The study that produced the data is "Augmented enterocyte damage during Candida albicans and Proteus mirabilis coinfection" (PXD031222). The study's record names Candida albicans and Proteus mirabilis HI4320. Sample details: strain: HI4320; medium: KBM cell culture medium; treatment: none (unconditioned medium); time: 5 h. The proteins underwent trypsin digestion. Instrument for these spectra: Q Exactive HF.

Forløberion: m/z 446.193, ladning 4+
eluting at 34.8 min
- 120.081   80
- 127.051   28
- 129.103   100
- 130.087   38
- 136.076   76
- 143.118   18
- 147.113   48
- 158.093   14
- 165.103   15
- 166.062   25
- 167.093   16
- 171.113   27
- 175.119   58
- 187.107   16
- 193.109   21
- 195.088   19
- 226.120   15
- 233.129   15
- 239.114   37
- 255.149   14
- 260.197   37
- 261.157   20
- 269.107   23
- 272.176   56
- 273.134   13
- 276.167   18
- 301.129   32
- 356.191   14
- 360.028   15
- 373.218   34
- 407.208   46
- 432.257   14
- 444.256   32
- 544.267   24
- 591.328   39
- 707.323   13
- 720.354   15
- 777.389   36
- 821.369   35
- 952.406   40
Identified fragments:
y(1) +R	175.119
y(2) +T	276.167
y(3) +M	407.208
y(4) +H	544.267
y(5) +Y	707.323
y(6) +N	821.369
y(7) +M	952.406
y(1)-NH3	158.093
b(2)-H2O	127.051
immonium Y	136.076
What it could be:
- GSGNDVYHMNYHMTR (prob. 99%)
Modified residues: none; Formula: C74H108N24O24S2; Calculated mass: 1780.7410 Da; Bonds covered: 7 of 14; From protein: Conjugal transfer protein (pilX4, B1VJ47); Protein positions: 516-530; Organism: Proteus mirabilis